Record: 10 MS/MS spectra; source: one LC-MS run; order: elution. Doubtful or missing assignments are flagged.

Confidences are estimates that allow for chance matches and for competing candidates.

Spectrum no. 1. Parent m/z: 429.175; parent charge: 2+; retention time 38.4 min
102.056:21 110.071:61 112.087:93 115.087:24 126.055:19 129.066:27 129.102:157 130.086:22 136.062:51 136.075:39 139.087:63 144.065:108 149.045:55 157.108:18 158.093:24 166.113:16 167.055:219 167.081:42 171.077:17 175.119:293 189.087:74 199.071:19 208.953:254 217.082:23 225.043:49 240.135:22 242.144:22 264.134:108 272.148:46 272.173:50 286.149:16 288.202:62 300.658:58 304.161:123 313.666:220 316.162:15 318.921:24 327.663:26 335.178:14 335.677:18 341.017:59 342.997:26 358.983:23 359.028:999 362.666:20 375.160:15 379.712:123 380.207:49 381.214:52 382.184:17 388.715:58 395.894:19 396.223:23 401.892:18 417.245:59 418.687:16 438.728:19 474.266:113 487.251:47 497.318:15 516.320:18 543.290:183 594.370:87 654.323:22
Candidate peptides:
#1 DTS(ph)GLER [0.99]
Monoisotopic mass: 856.3328 Da
Share of listed intensity explained: 24%
Bonds covered: 5 of 6
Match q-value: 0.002
Protein: Pinin (PNN, Q9H307)
Residues: 656-662
Peak labels: 175.119 is y1 | 543.290 is y5-H3PO4 | 304.161 is y2 | 474.266 is y4 | 112.087 is imm(R-NH3) | 189.087 is a2 | 417.245 is y3 | 272.148 is y5-H3PO4²⁺ | 158.093 is y1-NH3 | 217.082 is b2 | 102.056 is imm(E) | 199.071 is b2-H2O | 157.108 is y1-H2O | 286.149 is y2-H2O

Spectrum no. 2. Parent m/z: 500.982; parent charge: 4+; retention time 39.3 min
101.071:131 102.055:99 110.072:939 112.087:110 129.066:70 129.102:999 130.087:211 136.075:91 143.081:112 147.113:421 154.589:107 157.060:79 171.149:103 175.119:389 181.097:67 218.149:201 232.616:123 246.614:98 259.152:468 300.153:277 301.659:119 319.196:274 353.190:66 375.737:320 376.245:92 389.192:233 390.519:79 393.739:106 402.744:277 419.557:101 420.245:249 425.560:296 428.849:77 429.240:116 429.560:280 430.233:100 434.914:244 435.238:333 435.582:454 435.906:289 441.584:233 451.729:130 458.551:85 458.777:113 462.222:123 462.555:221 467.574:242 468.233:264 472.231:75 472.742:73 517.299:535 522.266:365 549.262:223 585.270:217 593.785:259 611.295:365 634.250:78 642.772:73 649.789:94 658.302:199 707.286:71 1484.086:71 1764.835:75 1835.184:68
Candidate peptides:
#1 KSHSS(ph)PSLHQDEAPTTAK [0.60]
#2 KSHS(ph)SPSLHQDEAPTTAK [0.20]
#3 KSHSSPS(ph)LHQDEAPTTAK [0.15]
The fragments leave the site open.
Protein: PH and SEC7 domain-containing protein 4 (PSD4, Q8NDX1)
Residues: 1016-1033
Peak labels (first sequence): 129.102 is y1-H2O | 110.072 is imm(H) | 517.299 is y5 | 259.152 is y5²⁺ | 147.113 is y1 | 300.153 is int PTT | 319.196 is y3 | 593.785 is b11-H3PO4²⁺ | 420.245 is y4 | 549.262 is y10²⁺ | 130.087 is y1-NH3 | 218.149 is y2 | 658.302 is b12-H3PO4²⁺ | 101.071 is imm(Q) | 102.055 is imm(E) | 634.250 is b11-NH3²⁺ | 428.849 is b11³⁺ | 642.772 is b11²⁺ | 707.286 is b12²⁺ | 353.190 is b3

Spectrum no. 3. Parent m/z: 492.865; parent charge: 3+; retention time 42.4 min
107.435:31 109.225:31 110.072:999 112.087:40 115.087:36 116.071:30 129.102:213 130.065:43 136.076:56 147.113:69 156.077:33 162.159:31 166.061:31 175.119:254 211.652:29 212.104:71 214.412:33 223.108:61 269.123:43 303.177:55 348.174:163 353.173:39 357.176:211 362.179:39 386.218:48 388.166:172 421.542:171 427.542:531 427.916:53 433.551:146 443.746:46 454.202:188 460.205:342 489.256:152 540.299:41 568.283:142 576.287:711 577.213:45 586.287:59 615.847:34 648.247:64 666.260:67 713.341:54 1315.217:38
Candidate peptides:
#1 S(ph)RS(ph)TTAHSWQR [0.35]
#2 S(ph)RST(ph)TAHSWQR [0.25]
#3 S(ph)RSTT(ph)AHSWQR [0.20]
#4 SRS(ph)TT(ph)AHSWQR [0.05]
The fragments leave the site open.
Protein: G patch domain-containing protein 8 (GPATCH8, Q9UKJ3)
Residues: 974-984
Peak labels (first sequence): 110.072 is imm(H) | 576.287 is y4 | 460.205 is precursor-H3PO4³⁺ | 175.119 is y1 | 357.176 is y5²⁺ | 348.174 is y5-H2O²⁺ | 489.256 is y3 | 666.260 is b6-H3PO4 | 303.177 is y2 | 713.341 is y5 | 112.087 is imm(R-NH3)

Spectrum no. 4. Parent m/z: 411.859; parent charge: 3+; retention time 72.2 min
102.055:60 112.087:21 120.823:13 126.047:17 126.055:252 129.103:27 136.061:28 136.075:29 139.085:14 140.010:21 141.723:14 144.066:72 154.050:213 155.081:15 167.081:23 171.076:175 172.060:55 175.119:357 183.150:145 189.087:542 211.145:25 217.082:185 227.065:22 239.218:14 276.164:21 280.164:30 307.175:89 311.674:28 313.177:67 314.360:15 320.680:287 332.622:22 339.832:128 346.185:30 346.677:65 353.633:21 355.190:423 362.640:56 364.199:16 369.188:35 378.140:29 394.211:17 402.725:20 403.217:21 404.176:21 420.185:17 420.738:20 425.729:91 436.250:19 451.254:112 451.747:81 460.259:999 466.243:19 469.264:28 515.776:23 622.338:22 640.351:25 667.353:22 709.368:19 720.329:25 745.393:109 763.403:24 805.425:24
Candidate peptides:
#1 SEPIS(ph)PPRDR [0.90]
Monoisotopic mass: 1232.5551 Da
Share of listed intensity explained: 62%
Bonds covered: 4 of 9
Protein: Myocyte-specific enhancer factor 2A (MEF2A, Q02078)
Residues: 404-413
Peak labels: 460.259 is y8-H3PO4²⁺ | 189.087 is a2 | 355.190 is y6-H3PO4²⁺ | 175.119 is y1 | 320.680 is y5²⁺ | 217.082 is b2 | 183.150 is int PI-CO | 339.832 is y8³⁺ | 102.055 is imm(E) | 369.188 is int PRD | 378.140 is int PIS(ph) | 311.674 is y5-H2O²⁺ | 211.145 is int PI | 640.351 is y5 | 622.338 is y5-H2O | 404.176 is y6²⁺ | 112.087 is imm(R-NH3) | 709.368 is y6-H3PO4 | 466.243 is int PPRD

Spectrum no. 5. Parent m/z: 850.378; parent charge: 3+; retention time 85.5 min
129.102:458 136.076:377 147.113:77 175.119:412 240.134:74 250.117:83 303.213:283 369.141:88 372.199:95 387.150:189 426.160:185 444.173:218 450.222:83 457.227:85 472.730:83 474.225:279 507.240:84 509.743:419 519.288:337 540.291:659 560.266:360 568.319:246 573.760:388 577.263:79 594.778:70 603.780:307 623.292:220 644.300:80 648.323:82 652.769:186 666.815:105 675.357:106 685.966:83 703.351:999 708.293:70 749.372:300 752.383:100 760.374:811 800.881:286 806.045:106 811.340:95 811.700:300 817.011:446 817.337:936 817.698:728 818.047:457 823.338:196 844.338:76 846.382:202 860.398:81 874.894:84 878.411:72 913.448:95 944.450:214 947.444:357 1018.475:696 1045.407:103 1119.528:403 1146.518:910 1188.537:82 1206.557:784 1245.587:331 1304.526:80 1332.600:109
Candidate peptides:
#1 RTGGPAYGPSSDVSTAS(ph)ETESEKR [0.95]
Monoisotopic mass: 2548.1079 Da
Share of listed intensity explained: 66%
Bonds covered: 15 of 23
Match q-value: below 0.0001
Protein: RNA-binding protein FXR2 (FXR2, P51116)
Residues: 437-460
Peak labels: 703.351 is b7 | 1146.518 is b12 | 760.374 is b8 | 1206.557 is y11-H3PO4 | 1018.475 is y9-H3PO4 | 540.291 is b6 | 509.743 is y9-H3PO4²⁺ | 175.119 is y1 | 1119.528 is y10-H3PO4 | 573.760 is b12²⁺ | 136.076 is imm(Y) | 560.266 is y10-H3PO4²⁺ | 947.444 is y8-H3PO4 | 519.288 is y4 | 1245.587 is b13 | 603.780 is y11-H3PO4²⁺ | 749.372 is y6 | 303.213 is y2 | 474.225 is y8-H3PO4²⁺ | 623.292 is b13²⁺ | 944.450 is b10 | 846.382 is y16-H3PO4²⁺ | 387.150 is int PSSD | 652.769 is y11²⁺ | 1332.600 is b14 | 675.357 is a7 | 666.815 is b14²⁺ | 1045.407 is y8 | 372.199 is b4 | 874.894 is y17-H3PO4²⁺ | 507.240 is b11-H2O²⁺ | 472.730 is b10²⁺ | 648.323 is y5 | 860.398 is y7-H2O | 1304.526 is y11 | 878.411 is y7

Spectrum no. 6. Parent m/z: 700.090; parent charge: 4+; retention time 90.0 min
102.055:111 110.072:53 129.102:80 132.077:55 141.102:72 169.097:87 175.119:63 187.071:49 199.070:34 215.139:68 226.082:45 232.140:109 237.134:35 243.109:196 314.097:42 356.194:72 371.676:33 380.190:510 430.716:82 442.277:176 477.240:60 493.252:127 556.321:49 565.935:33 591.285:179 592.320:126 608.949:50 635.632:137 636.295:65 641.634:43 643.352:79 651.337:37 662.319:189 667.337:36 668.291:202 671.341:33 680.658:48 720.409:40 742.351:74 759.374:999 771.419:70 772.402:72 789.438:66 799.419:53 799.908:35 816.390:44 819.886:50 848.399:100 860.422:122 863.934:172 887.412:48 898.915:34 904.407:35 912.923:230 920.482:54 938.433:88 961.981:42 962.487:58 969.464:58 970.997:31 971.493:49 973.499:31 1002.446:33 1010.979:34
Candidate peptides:
#1 NQIHVKS(ph)PPREGSQGELTPANSQSR [0.95]
Monoisotopic mass: 2796.3304 Da
Share of listed intensity explained: 72%
Bonds covered: 15 of 24
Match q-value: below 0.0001
Protein: COP9 signalosome complex subunit 1 (GPS1, Q13098)
Residues: 462-486
Peak labels: 759.374 is y7 | 380.190 is y7²⁺ | 912.923 is b16²⁺ | 243.109 is b2 | 662.319 is y6 | 591.285 is y5 | 863.934 is b16-H3PO4²⁺ | 493.252 is b4 | 592.320 is b5 | 860.422 is y8 | 102.055 is imm(E) | 848.399 is b15²⁺ | 169.097 is int PA | 430.716 is y8²⁺ | 742.351 is y7-NH3 | 141.102 is int PA-CO | 356.194 is b3 | 215.139 is int LT | 789.438 is b7-H3PO4 | 175.119 is y1 | 477.240 is y4 | 969.464 is b17²⁺ | 920.482 is b17-H3PO4²⁺ | 110.072 is imm(H) | 799.419 is b15-H3PO4²⁺ | 608.949 is b16³⁺ | 819.886 is b14²⁺ | 187.071 is int EG | 971.493 is b18-H3PO4²⁺ isotope | 887.412 is b7 | 226.082 is b2-NH3 | 720.409 is b6 | 237.134 is int HV | 904.407 is b16-NH3²⁺ | 1010.979 is b18-H2O²⁺ | 371.676 is y7-NH3²⁺ | 565.935 is b15³⁺ | 973.499 is y9 | 970.997 is b18-H3PO4²⁺

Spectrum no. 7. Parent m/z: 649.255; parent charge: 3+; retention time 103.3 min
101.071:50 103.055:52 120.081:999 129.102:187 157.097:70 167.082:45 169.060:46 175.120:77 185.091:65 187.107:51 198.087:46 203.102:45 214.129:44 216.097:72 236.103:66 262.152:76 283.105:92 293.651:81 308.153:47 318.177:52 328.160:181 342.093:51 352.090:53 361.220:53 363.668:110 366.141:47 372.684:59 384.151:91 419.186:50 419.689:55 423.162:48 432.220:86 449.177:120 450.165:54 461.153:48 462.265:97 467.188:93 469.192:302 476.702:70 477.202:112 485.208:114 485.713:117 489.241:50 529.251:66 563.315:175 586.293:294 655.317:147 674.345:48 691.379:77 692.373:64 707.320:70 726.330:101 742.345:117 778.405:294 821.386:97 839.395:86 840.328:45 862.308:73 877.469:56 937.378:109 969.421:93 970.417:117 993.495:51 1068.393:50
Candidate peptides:
#1 EGNTTEDDFPSS(ph)PGNGNK [0.90]
Monoisotopic mass: 1944.7375 Da
Share of listed intensity explained: 53%
Bonds covered: 7 of 17
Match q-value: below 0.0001
Protein: Pre-mRNA-splicing regulator WTAP (WTAP, Q15007)
Residues: 295-312
Peak labels: 120.081 is imm(F) | 469.192 is y9²⁺ | 586.293 is y6 | 129.102 is y1-H2O | 328.160 is y7-H3PO4²⁺ | 655.317 is y7-H3PO4 | 742.345 is y8-H3PO4 | 937.378 is y9 | 283.105 is b3-H2O | 384.151 is b4-H2O | 839.395 is y9-H3PO4 | 432.220 is y4 | 293.651 is y6²⁺ | 862.308 is b8 | 216.097 is int NT | 157.097 is int PS-CO | 185.091 is int PS | 352.090 is int PSS(ph) | 318.177 is y3 | 489.241 is y5 | 461.153 is int TEDD | 169.060 is b2-H2O | 198.087 is int NT-H2O | 840.328 is y8 | 167.082 is int PS-H2O | 203.102 is int TT

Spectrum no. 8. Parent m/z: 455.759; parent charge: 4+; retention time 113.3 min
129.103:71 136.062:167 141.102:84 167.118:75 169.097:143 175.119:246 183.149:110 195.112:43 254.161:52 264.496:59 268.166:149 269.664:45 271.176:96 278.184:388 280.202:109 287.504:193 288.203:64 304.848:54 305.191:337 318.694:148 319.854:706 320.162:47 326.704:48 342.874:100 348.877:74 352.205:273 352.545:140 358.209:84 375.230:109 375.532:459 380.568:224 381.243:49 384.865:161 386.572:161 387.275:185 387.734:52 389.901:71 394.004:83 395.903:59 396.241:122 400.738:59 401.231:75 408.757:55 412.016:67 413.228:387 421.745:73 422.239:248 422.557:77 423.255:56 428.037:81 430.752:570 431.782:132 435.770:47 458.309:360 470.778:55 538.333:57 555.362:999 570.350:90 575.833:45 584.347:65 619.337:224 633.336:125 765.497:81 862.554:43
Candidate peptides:
#1 RPQRPRS(ph)PPLPAVIR [0.99]
Monoisotopic mass: 1819.0094 Da
Share of listed intensity explained: 45%
Bonds covered: 11 of 14
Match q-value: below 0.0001
Protein: ATPase MORC2 (MORC2, Q9Y6X9)
Residues: 609-623
Peak labels: 555.362 is y5 | 430.752 is b7-H3PO4²⁺ | 278.184 is y5²⁺ | 458.309 is y4 | 175.119 is y1 | 387.275 is y3 | 384.865 is b9³⁺ | 268.166 is int PAV | 169.097 is int PA | 431.782 is y8²⁺ | 633.336 is b10²⁺ | 396.241 is b6²⁺ | 271.176 is y2-NH3 | 141.102 is int PA-CO | 765.497 is y7 | 422.557 is b10³⁺ | 167.118 is int PP-CO | 584.347 is b10-H3PO4²⁺ | 288.203 is y2 | 264.496 is b6³⁺ | 538.333 is y5-NH3 | 254.161 is b2 | 320.162 is b7³⁺ | 269.664 is b4²⁺ | 862.554 is y8 | 195.112 is int PP

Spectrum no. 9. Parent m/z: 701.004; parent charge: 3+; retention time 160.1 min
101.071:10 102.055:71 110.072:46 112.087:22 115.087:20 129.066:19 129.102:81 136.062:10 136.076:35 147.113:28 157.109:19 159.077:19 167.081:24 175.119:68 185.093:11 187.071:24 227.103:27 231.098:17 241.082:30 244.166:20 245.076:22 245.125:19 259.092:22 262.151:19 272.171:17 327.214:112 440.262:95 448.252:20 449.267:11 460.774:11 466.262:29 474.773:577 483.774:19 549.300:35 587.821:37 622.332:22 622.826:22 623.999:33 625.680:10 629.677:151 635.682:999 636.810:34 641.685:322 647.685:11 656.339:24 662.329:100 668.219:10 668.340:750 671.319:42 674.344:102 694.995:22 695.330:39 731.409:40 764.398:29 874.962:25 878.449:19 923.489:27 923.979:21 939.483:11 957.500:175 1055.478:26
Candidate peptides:
#1 RLGGLRPES(ph)PES(ph)LTSVSR [0.90]
Monoisotopic mass: 2099.9766 Da
Share of listed intensity explained: 48%
Bonds covered: 8 of 17
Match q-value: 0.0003
Protein: Coiled-coil domain-containing protein 86 (CCDC86, Q9H6F5)
Residues: 10-27
Peak labels: 668.340 is precursor-H3PO4³⁺ | 474.773 is b9-H3PO4²⁺ | 957.500 is y9-H3PO4 | 327.214 is b3 | 440.262 is b8²⁺ | 102.055 is imm(E) | 175.119 is y1 | 671.319 is b12-H3PO4²⁺ | 731.409 is y7-H3PO4 | 695.330 is precursor-NH3³⁺ | 587.821 is b11-H3PO4²⁺ | 549.300 is y5 | 636.810 is b11²⁺ | 227.103 is int PE | 1055.478 is y9 | 112.087 is imm(R-NH3) | 694.995 is precursor-H2O³⁺ | 448.252 is y4 | 245.125 is y2-NH3 | 262.151 is y2 | 157.109 is y1-H2O

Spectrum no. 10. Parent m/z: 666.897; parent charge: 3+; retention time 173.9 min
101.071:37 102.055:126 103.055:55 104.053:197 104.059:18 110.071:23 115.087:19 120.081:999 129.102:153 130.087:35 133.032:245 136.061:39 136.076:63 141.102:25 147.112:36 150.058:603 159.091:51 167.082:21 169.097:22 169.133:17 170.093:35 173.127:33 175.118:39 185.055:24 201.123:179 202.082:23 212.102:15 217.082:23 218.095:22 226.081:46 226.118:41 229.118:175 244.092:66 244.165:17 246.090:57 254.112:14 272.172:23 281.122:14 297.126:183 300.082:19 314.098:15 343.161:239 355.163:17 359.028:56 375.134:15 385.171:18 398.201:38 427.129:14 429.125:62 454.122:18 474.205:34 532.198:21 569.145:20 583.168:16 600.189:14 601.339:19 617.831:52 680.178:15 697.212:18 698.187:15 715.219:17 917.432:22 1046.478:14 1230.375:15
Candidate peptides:
#1 VENMSSNQDGNDS(ph)DEFM [0.55]
#2 VENMSS(ph)NQDGNDSDEFM [0.20]
#3 VENMS(ph)SNQDGNDSDEFM [0.10]
The fragments leave the site open.
Protein: Coiled-coil domain-containing protein 25 (CCDC25, Q86WR0)
Residues: 192-208
Peak labels (first sequence): 120.081 is imm(F) | 150.058 is y1 | 343.161 is b3 | 104.053 is imm(M) | 297.126 is y2 | 201.123 is a2 | 229.118 is b2 | 102.055 is imm(E) | 244.092 is int EN | 246.090 is int NM | 226.081 is int EN-H2O | 101.071 is imm(Q) | 474.205 is b4 | 202.082 is int SN | 218.095 is int NM-CO | 375.134 is int ENM

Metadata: Sample organism: Homo sapiens. Sample details: health: multiple myeloma; strain: AMO-1; extract: phosphopeptide enrichment (Fe3+-IMAC). The enzyme used for digestion was trypsin. Spectra were recorded on Q Exactive Plus using HCD fragmentation.